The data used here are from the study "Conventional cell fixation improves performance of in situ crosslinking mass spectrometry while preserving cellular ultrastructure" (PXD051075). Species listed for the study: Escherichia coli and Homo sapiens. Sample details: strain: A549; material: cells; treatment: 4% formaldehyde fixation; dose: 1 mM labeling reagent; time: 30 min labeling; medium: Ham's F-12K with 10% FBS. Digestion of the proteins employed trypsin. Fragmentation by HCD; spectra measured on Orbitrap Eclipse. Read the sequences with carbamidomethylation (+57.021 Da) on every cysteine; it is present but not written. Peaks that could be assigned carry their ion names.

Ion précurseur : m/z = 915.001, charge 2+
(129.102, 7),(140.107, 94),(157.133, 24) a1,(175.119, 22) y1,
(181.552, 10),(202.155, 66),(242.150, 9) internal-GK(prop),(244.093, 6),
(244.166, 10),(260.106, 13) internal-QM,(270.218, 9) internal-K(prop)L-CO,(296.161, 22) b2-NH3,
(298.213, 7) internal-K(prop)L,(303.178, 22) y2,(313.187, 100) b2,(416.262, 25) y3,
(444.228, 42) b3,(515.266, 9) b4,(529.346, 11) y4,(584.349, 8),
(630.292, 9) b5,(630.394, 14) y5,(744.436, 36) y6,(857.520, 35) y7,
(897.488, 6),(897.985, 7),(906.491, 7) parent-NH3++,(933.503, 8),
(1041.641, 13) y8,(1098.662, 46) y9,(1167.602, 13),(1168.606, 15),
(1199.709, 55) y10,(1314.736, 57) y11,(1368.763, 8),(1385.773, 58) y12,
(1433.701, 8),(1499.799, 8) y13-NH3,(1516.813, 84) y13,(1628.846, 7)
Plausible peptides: {"K(prop)QMADTGK(prop)LNTLLQR": "highly likely, 85%"}
Chemical formula: C78H137N23O25S
Theoretical neutral mass: 1827.9877 Da
Matched intensity: 73%
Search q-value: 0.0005
Order not shown by the fragments: K1-Q2